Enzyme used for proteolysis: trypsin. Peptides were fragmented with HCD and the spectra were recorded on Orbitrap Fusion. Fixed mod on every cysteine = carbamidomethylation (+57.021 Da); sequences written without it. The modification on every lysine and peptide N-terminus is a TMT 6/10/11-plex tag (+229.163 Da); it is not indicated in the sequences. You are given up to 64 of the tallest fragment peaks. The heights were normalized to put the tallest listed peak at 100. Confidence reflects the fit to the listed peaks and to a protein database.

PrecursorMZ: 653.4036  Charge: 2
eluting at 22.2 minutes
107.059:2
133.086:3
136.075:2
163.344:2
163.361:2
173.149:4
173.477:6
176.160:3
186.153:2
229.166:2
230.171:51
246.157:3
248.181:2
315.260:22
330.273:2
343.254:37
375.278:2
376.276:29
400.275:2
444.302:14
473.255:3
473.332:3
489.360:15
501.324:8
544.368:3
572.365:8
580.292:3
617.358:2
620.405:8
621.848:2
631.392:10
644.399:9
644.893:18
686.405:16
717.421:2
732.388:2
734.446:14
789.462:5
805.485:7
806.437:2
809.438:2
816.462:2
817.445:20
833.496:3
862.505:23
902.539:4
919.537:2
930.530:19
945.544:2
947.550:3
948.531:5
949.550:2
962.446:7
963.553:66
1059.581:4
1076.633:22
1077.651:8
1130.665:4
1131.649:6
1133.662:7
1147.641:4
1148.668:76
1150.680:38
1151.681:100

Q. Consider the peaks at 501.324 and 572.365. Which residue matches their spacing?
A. Peak-to-peak difference 71.041; matches alanine (A), residue mass 71.037.

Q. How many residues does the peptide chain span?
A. Number of residues: 8.

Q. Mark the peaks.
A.
| m/z | ion |
|---|---|
| 376.276 | y1 |
| 489.360 | y2 |
| 620.405 | y3 |
| 734.446 | y4 |
| 805.485 | y5 |
| 862.505 | y6 |
| 963.553 | y7 |
| 343.254 | b1 |
| 444.302 | b2 |
| 501.324 | b3 |
| 572.365 | b4 |
| 686.405 | b5 |
| 817.445 | b6 |
| 930.530 | b7 |
| 717.421 | y4-NH3 |
| 945.544 | y7-H2O |
| 315.260 | a1 |
| 473.332 | a3 |
| 544.368 | a4 |
| 902.539 | a7 |
| 644.399 | precursor-H2O 2+ |
| 644.893 | precursor-NH3 2+ |
| 230.171 | whole tag |

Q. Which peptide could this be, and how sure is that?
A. ITGANMLK, probability 99%

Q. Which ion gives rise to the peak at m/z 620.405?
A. m/z 620.405, ion y3, the last 3 residues (MLK), charge 1+.

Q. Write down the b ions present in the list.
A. b1, b2, b3, b4, b5, b6 and b7.

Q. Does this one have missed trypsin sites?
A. It has none.